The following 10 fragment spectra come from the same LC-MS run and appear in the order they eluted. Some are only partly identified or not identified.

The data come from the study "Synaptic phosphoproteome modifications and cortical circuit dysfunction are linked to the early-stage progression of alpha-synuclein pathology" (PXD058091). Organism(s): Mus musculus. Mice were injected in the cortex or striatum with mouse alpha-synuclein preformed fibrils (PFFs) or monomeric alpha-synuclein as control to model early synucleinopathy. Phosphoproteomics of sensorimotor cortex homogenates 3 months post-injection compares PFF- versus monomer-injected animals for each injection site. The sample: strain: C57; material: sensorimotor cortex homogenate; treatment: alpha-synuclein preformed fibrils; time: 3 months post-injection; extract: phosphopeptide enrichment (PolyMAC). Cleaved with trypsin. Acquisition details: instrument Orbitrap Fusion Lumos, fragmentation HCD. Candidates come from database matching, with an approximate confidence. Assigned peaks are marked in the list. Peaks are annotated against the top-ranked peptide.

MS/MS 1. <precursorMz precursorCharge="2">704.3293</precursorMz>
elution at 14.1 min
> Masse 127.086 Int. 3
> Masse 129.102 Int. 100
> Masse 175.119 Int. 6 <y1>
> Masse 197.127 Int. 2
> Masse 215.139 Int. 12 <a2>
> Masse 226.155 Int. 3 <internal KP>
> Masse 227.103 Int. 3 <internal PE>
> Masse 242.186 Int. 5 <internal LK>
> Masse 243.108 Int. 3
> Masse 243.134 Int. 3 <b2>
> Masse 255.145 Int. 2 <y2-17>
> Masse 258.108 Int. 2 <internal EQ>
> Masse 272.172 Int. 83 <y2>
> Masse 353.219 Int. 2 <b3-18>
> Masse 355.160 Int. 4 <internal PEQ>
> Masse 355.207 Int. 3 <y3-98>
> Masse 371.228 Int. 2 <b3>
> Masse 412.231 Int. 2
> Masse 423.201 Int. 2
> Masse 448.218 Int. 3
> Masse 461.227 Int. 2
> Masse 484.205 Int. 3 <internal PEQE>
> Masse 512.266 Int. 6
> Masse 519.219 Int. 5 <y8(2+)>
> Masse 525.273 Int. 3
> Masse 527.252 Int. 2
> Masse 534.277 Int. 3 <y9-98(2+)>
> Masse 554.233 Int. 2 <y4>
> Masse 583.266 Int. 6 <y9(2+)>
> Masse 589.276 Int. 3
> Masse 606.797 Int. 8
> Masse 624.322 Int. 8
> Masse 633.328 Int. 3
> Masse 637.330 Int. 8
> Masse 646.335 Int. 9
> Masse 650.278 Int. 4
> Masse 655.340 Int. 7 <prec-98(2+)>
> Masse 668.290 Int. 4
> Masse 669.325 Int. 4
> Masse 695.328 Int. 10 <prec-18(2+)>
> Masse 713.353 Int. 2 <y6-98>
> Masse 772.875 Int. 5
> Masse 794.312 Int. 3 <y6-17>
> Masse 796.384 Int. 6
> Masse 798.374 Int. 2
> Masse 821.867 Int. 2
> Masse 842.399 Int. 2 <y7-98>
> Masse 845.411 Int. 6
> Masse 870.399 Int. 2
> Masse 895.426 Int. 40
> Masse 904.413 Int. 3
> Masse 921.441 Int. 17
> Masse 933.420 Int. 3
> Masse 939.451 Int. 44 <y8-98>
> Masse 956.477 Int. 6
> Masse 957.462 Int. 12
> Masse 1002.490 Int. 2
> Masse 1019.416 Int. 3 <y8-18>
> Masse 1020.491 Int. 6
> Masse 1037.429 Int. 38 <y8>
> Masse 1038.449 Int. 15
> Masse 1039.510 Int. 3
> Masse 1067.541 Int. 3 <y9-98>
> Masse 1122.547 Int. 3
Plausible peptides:
1. ELKPEQETT(ph)PR, probability 95%
Molecular formula: C56H95N16O24P; Bonds covered: 5 of 10; Taxon: Mus musculus; Residues the ladder does not order: E1-L2, P4-E7, T8-T9

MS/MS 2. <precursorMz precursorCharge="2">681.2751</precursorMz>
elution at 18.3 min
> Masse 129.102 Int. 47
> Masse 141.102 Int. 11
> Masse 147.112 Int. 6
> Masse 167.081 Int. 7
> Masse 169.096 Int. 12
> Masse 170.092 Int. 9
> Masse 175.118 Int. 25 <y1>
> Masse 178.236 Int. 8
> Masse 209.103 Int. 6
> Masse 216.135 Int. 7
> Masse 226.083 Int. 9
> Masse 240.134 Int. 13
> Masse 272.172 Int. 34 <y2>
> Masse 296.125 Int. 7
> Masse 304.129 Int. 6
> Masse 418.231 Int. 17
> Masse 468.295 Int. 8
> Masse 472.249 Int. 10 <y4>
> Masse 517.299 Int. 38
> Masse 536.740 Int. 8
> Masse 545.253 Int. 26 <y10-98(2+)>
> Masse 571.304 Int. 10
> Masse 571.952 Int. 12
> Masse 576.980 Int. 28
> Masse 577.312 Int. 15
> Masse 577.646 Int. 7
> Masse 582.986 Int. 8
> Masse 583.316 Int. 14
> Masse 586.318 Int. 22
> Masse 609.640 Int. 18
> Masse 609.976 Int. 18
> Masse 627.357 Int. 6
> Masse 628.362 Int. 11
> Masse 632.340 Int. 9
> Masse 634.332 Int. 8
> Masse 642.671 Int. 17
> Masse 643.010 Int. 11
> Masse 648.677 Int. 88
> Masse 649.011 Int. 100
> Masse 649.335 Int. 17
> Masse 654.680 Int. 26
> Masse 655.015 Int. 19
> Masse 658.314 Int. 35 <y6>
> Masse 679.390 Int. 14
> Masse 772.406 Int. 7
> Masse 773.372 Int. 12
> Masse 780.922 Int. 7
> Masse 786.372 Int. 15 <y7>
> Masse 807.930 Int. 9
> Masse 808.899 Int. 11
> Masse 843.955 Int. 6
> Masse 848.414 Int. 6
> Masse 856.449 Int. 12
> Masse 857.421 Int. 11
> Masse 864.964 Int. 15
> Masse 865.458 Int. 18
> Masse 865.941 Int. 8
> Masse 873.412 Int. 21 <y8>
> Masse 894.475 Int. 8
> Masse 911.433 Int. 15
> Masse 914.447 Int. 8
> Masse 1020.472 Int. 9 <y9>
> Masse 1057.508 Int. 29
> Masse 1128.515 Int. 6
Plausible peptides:
1. SSS(ph)FSQGEAEPR, probability 45%
2. S(ph)SSFSQGEAEPR, probability 40%
3. SS(ph)SFSQGEAEPR, probability 15%
The peaks do not settle the modification site.
Taxon: Mus musculus

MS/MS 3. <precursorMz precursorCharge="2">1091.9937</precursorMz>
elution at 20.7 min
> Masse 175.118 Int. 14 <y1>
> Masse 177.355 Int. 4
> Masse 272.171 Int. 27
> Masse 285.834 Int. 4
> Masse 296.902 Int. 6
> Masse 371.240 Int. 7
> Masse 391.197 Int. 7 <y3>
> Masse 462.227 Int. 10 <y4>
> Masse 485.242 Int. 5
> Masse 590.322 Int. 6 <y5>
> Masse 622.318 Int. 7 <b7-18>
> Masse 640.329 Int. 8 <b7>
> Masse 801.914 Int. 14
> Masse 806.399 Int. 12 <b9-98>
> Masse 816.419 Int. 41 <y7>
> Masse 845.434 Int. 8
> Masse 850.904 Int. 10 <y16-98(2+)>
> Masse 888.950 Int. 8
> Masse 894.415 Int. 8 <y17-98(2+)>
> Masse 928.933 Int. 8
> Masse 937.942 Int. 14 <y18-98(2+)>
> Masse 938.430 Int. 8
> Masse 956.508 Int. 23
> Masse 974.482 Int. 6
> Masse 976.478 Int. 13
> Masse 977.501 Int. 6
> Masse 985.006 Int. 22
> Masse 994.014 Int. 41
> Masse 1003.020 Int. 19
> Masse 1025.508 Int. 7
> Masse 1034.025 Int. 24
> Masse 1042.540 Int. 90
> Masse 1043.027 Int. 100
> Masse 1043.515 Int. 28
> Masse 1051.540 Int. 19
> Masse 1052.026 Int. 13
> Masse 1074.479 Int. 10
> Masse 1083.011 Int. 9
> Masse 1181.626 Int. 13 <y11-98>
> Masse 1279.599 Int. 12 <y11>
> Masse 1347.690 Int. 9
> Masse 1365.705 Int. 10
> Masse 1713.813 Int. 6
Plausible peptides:
1. LPSSPASPS(ph)PKGT(ph)PEKASER, probability 80%
2. LPSSPAS(ph)PSPKGT(ph)PEKASER, probability 15%
The peaks do not settle the modification site.
Taxon: Mus musculus

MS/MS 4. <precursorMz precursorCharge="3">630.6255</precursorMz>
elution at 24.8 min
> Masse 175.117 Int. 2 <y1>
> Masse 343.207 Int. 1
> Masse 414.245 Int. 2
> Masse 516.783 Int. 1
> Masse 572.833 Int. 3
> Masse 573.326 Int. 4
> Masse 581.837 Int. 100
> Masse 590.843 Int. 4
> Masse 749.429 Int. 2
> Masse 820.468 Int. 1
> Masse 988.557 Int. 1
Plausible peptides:
1. STVEDFEANTS(ph)PTKKR, probability 35%
2. S(ph)TVEDFEANTSPTKKR, probability 10%
3. STVEDFEANTSPT(ph)KKR, probability 5%
4. another sequence or form, probability 50%
The peaks do not settle the modification site.

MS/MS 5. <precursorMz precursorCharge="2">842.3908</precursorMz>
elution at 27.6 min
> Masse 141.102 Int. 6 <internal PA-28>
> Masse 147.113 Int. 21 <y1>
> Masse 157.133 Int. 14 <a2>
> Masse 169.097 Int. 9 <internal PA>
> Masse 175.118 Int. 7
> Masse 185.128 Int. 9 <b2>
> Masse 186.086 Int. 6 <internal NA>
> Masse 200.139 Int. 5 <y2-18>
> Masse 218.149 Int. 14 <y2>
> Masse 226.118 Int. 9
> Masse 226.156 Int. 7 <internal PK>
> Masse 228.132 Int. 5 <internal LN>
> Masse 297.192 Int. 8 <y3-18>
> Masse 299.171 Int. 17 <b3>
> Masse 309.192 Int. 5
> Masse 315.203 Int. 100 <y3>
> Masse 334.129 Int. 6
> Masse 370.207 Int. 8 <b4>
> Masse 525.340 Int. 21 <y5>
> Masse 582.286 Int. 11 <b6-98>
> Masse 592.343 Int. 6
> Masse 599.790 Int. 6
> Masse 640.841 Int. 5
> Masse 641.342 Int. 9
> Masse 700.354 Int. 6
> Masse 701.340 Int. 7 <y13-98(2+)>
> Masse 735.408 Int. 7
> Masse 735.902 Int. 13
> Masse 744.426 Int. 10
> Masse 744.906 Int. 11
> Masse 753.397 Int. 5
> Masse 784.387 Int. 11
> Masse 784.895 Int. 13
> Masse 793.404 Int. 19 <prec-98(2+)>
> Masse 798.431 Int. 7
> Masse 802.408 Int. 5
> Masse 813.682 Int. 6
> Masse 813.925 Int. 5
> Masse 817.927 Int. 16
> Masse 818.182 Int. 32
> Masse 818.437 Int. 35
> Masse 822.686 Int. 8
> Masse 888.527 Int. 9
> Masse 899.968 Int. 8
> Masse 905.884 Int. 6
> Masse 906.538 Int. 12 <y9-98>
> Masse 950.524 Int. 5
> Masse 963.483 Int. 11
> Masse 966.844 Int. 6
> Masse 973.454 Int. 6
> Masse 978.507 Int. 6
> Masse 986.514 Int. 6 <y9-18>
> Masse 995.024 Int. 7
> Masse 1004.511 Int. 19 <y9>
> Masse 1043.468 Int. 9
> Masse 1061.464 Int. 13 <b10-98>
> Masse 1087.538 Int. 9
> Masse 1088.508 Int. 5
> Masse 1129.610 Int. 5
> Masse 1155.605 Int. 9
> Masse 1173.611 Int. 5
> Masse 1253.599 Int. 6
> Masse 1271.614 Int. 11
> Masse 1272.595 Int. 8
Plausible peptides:
1. ALNAET(ph)PKSS(ph)PLPAK, probability 85%
2. ALNAET(ph)PKS(ph)SPLPAK, probability 15%
The peaks do not settle the modification site.
Molecular formula: C67H116N18O28P2; Bonds covered: 8 of 14; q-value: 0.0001; Taxon: Mus musculus; Residues the ladder does not order: A1-L2, E5-T6, P7-S10, P11-L12

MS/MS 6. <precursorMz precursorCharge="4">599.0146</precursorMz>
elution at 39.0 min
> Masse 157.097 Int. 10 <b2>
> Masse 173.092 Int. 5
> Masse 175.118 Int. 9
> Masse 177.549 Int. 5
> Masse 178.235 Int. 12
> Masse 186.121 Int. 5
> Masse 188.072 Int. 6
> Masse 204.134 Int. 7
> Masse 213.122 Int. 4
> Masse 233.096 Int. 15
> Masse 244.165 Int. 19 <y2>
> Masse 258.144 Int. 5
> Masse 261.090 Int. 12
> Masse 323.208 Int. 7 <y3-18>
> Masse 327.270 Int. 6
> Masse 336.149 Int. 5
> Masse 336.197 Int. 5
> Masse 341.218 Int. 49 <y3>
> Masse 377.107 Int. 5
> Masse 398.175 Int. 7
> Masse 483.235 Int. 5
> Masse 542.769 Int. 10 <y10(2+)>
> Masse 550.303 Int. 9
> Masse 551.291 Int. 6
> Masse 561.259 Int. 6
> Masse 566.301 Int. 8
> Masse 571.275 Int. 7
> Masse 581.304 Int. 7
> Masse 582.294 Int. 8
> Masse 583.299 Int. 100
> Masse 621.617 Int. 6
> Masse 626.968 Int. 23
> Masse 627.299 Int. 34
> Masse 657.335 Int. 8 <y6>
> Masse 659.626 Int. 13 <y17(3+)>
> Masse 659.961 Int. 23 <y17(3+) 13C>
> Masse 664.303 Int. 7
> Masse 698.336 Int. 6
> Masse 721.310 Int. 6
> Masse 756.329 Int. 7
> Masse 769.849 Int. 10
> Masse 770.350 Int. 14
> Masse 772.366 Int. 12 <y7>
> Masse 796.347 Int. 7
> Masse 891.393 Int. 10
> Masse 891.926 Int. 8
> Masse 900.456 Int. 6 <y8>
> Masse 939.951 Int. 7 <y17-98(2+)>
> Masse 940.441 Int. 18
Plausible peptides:
1. GVMEPPERDMS(ph)PSKDNMAPPK, probability 85%
2. another sequence or form, probability 15%
Molecular formula: C96H158N27O36PS3; Bonds covered: 8 of 20; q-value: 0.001; Taxon: Mus musculus; Residues the ladder does not order: G1-V2, M3-E4, P5-S11, P12-S13, N16-A18, P20-K21

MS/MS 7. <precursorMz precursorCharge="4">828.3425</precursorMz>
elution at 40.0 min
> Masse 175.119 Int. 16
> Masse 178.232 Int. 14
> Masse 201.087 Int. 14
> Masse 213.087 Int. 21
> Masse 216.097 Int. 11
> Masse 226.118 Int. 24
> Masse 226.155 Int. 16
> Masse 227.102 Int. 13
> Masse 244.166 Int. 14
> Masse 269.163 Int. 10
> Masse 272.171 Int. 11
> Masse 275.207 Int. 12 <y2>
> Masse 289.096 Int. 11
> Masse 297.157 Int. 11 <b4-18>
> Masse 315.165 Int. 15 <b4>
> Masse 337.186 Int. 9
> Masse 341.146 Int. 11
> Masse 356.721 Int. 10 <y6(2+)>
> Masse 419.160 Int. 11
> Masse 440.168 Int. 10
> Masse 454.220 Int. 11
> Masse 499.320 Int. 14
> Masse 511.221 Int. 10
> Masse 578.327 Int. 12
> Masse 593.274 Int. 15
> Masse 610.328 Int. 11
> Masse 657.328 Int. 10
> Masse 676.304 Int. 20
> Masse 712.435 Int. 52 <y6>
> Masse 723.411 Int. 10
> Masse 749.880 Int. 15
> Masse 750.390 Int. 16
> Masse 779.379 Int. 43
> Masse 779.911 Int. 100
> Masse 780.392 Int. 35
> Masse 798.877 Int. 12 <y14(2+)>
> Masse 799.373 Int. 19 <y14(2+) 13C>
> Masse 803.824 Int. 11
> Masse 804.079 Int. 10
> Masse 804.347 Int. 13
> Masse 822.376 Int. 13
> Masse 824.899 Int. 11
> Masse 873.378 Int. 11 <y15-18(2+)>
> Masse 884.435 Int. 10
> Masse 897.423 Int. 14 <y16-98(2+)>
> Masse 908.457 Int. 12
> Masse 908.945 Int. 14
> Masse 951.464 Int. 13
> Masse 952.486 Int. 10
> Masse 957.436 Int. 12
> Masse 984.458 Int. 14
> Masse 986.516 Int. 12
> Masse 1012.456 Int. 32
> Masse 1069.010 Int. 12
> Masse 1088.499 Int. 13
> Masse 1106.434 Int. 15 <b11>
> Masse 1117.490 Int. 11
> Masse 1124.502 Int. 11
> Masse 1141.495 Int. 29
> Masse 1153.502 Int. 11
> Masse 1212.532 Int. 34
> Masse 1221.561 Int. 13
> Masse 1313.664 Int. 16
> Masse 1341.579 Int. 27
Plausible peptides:
1. GGSLGC(cam)QTETDPDTQS(ph)PPY(ph)MGATSPPKDKK, probability 30%
2. GGSLGC(cam)QTETDPDTQS(ph)PPYMGATS(ph)PPKDKK, probability 20%
3. another sequence or form, probability 50%
The peaks do not settle the modification site.

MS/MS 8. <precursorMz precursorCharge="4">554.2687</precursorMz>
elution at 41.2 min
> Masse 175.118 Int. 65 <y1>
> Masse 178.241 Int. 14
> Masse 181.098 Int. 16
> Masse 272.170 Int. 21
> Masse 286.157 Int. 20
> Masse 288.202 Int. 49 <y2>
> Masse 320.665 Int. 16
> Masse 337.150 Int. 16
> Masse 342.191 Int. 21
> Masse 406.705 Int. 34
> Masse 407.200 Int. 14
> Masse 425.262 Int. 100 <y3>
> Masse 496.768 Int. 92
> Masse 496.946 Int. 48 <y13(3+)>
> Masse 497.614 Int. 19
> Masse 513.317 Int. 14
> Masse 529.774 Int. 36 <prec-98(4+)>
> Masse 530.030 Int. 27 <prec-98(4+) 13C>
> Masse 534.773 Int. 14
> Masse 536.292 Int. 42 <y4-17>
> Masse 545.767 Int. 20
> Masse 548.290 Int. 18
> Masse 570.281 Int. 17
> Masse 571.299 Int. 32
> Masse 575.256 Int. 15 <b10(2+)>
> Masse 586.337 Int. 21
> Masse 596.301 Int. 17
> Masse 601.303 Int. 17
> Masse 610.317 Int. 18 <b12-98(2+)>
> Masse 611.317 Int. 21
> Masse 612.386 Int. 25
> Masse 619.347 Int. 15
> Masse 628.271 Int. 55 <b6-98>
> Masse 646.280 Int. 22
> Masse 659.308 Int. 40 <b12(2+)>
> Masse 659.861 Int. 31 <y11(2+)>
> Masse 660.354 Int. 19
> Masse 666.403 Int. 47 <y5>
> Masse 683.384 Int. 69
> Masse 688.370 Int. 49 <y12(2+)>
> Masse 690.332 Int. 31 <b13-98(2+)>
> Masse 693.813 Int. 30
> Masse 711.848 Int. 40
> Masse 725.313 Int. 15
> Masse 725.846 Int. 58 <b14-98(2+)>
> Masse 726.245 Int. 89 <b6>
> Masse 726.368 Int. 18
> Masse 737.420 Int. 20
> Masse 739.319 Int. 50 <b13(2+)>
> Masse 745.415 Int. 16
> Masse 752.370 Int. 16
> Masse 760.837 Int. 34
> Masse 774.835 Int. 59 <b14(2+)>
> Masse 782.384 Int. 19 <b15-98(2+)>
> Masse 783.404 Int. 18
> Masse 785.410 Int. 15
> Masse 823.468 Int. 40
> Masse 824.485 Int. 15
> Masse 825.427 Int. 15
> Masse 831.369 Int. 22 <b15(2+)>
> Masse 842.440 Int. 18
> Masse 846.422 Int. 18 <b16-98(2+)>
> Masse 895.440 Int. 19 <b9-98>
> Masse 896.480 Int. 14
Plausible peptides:
1. ARS(ph)SEDLGPRPAC(cam)ALQHLR, probability 50%
2. ARSS(ph)EDLGPRPAC(cam)ALQHLR, probability 50%
The peaks do not settle the modification site.
Taxon: Mus musculus

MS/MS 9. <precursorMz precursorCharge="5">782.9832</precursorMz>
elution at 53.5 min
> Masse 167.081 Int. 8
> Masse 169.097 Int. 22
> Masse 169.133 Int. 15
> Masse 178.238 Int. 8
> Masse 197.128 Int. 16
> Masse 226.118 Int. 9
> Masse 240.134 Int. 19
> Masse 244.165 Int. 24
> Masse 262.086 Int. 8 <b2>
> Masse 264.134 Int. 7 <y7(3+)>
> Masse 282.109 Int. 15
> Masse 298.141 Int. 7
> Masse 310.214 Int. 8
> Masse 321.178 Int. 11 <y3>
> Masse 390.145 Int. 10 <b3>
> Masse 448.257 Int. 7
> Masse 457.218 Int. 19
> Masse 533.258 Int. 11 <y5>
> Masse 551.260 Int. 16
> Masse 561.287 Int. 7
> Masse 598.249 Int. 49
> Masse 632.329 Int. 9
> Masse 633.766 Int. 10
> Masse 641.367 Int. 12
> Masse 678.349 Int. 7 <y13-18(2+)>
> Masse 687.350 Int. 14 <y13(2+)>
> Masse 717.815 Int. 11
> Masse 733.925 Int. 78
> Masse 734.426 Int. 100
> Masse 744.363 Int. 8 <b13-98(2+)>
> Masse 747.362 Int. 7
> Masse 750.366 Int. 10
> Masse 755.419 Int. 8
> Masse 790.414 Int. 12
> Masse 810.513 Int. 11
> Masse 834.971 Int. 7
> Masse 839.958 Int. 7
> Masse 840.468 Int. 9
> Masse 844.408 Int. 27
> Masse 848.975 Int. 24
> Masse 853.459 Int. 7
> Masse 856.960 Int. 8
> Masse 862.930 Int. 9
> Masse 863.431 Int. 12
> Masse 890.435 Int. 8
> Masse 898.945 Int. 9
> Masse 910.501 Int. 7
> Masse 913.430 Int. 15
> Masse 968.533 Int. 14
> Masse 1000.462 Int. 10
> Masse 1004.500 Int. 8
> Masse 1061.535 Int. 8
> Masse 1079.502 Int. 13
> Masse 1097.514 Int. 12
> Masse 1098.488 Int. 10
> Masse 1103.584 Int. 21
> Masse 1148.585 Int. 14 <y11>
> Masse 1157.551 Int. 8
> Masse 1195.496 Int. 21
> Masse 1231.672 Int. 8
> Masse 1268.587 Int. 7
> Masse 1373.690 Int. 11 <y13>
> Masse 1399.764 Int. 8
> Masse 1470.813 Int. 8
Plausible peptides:
1. M(ox)NQLLSRT(ph)PALS(ph)PQRPLTTQQPQSGTLKEPDSSK, probability 40%
2. M(ox)NQLLS(ph)RTPALS(ph)PQRPLTTQQPQSGTLKEPDSSK, probability 20%
3. M(ox)NQLLS(ph)RT(ph)PALSPQRPLTTQQPQSGTLKEPDSSK, probability 10%
4. another sequence or form, probability 30%
The peaks do not settle the modification site.

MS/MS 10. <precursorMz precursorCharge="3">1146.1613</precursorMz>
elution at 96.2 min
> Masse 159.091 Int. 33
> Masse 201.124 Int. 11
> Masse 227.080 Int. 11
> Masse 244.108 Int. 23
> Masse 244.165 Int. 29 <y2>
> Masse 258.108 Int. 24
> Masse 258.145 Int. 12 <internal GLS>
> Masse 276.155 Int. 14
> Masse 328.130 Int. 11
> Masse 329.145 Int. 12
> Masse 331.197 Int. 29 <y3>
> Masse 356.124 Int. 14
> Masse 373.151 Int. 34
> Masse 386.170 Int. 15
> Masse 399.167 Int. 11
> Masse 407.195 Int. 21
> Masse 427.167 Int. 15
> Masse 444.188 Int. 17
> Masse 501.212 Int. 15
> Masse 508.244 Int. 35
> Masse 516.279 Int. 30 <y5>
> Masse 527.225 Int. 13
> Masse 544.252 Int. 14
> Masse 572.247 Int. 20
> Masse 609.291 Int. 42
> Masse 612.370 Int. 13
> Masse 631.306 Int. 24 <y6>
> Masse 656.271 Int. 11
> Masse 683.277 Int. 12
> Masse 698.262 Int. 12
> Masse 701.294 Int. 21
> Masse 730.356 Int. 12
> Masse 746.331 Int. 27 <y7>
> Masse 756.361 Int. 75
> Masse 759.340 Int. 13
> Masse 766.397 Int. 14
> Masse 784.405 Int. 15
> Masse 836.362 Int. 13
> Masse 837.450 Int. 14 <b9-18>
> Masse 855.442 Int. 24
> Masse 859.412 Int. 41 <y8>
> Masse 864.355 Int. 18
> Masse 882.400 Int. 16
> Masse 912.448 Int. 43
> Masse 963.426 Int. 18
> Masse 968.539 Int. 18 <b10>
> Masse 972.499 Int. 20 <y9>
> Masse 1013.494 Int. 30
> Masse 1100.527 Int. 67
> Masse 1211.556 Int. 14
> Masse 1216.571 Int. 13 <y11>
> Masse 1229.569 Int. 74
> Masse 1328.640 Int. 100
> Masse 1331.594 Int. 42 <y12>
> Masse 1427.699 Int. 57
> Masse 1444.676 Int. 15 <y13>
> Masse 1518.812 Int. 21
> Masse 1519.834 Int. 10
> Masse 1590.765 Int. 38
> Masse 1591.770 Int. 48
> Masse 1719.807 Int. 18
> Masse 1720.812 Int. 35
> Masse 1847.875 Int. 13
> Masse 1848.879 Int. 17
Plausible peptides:
1. TPGLSQSLALSS(ph)DES(ph)LDMIDDEILDDGQSPK, probability 40%
2. TPGLSQSLALS(ph)SDES(ph)LDMIDDEILDDGQSPK, probability 25%
3. TPGLSQSLALS(ph)S(ph)DESLDMIDDEILDDGQSPK, probability 15%
4. another sequence or form, probability 20%
The peaks do not settle the modification site.
Apparently also in the isolation window: WGEAGAEYVVESTGVFTTMEK (2+), giving 244.108 b2 | 276.155 y2 | 373.151 b3 | 407.195 y3 | 444.188 b4 | 501.212 b5 | 508.244 y4 | 572.247 b6 | 609.291 y5 | 756.361 y6 | 864.355 b8 | 912.448 y8 | 963.426 b9 | 1013.494 y9 | 1100.527 y10 | 1229.569 y11 | 1328.640 y12 | 1427.699 y13 | 1590.765 y14 | 1719.807 y15 | 1847.875 y17